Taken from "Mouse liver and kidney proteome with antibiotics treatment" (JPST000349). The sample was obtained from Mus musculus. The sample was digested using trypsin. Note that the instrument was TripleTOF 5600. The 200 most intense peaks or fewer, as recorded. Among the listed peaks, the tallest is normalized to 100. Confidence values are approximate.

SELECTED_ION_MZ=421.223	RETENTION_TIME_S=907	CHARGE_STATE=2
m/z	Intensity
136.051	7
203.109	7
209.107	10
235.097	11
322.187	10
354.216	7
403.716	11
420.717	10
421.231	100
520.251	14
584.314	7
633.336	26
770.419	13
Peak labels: [(209.107, "b2"), (322.187, "b3"), (520.251, "y4"), (633.336, "y5")]
Proposed peptide: AHLMVDR
Probability correct: 85%
Modifications: none
Formula: C35H60N12O10S
Theoretical neutral mass: 840.4276 Da
Explained intensity: 26%
Bond coverage: 2 of 6
Protein match: Ectonucleotide pyrophosphatase/phosphodiesterase family member 3 (Enpp3, Q6DYE8)
Taxon: Mus musculus
Measured neutral mass: 840.431 Da